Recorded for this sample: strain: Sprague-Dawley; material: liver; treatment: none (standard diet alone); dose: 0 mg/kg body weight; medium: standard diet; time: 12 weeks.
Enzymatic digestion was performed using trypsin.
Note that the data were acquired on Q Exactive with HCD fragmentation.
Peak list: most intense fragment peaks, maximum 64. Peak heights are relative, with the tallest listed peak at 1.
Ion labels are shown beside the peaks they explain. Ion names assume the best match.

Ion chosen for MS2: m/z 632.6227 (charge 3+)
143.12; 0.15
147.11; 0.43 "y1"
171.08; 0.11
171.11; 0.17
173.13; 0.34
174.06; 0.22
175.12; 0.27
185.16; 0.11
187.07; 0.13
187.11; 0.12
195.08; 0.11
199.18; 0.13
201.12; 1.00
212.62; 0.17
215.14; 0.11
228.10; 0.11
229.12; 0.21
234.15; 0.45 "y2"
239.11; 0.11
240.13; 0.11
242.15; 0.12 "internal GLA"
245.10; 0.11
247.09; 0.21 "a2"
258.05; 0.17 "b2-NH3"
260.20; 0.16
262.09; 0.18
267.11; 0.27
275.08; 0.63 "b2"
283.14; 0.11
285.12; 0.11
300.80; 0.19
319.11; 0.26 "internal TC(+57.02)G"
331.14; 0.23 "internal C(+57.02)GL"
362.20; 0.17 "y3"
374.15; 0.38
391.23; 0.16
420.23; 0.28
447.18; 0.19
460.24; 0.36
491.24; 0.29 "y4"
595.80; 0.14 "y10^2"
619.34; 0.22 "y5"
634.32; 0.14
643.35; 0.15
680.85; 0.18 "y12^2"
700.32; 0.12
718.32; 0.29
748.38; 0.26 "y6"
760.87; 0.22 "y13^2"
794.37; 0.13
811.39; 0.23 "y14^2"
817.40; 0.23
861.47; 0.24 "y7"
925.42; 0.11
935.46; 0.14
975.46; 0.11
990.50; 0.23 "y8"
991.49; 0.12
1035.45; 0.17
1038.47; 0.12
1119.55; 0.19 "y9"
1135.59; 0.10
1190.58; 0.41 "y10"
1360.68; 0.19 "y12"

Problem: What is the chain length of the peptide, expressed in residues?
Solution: The peptide is 16 residues long.

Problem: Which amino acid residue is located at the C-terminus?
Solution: That is lysine (K).

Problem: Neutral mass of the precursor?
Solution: 1894.846 Da = 3 × (m/z − 1.00728).

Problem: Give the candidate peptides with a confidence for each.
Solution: NC(+57.02)TC(+57.02)GLAEELEKEQSK 99%

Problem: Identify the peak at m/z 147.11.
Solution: m/z 147.11, ion y1, the last residue (K), charge 1+.

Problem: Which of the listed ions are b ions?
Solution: b2.